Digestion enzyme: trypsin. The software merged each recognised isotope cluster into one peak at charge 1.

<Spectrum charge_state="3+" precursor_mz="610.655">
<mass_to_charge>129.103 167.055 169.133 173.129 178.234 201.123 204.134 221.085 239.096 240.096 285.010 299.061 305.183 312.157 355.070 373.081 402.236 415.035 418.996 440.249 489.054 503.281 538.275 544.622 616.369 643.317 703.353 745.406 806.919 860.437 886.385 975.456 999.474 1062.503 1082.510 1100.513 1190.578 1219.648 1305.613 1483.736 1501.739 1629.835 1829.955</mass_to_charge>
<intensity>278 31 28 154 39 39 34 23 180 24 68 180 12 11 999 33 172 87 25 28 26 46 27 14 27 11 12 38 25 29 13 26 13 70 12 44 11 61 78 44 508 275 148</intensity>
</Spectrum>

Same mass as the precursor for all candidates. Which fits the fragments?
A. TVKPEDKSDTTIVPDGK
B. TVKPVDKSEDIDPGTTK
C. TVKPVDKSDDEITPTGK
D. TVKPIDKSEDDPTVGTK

Candidate C.

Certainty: 99%
Matched peaks: 129.10 -> y_1-H2O, 173.13 -> a_2, 201.12 -> b_2, 204.13 -> y_2, 305.18 -> y_3, 312.16 -> internal PVD, 402.24 -> y_4, 440.25 -> internal KPVD, 503.28 -> y_5, 616.37 -> y_6, 745.41 -> y_7, 806.92 -> y_15-NH3++, 860.44 -> y_8, 975.46 -> y_9, 1062.50 -> y_10, 1190.58 -> y_11, 1305.61 -> y_12, 1483.74 -> y_14-H2O, 1501.74 -> y_14, 1629.84 -> y_15, 1829.96 -> parent